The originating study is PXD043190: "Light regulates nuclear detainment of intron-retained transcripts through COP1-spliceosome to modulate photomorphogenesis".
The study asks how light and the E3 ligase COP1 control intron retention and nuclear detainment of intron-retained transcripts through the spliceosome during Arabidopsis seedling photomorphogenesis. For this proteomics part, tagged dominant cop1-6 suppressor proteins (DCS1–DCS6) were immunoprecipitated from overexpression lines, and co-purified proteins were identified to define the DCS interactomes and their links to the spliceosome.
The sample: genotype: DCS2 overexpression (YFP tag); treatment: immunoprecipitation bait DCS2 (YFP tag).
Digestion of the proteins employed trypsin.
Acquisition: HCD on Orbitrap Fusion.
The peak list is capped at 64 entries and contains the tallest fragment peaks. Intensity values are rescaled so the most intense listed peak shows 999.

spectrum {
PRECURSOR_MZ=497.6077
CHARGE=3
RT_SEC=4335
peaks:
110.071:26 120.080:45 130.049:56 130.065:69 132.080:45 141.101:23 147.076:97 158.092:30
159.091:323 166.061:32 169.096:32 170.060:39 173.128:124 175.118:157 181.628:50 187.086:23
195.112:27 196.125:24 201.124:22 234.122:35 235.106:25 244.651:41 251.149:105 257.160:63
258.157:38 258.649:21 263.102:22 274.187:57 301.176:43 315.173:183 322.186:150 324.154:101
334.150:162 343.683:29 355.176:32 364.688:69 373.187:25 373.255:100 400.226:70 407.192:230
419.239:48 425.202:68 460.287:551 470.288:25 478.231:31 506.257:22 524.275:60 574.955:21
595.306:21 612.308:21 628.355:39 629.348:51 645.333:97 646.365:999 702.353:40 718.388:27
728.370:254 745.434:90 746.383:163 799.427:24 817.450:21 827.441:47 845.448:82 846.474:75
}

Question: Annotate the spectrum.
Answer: 110.071 -> immonium H | 141.101 -> int AP-CO | 158.092 -> y(1)-NH3 | 159.091 -> immonium W | 169.096 -> int AP | 173.128 -> int TV-CO | 175.118 -> y(1) | 195.112 -> int PP | 201.124 -> int TV | 251.149 -> b(2) | 257.160 -> y(2)-NH3 | 258.649 -> b(5)++ | 274.187 -> y(2) | 315.173 -> y(5)-NH3++ | 322.186 -> b(3) | 324.154 -> int PPE | 355.176 -> int VWS-H2O | 364.688 -> b(7)-H2O++ | 373.187 -> int VWS | 373.255 -> y(3) | 419.239 -> b(4) | 425.202 -> int PPET | 460.287 -> y(4) | 628.355 -> y(5)-H2O | 645.333 -> b(6) | 646.365 -> y(5) | 718.388 -> a(7) | 728.370 -> b(7)-H2O | 745.434 -> y(6) | 746.383 -> b(7) | 817.450 -> a(8) | 827.441 -> b(8)-H2O | 845.448 -> b(8) | 846.474 -> y(7)

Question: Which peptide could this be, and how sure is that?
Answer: IHAPPETVWSVVR [secure, 99%]

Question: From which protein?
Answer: Abscisic acid receptor PYL1 (PYL1, Q8VZS8), residues 65 to 77 (other genes whose proteins hold it: 3).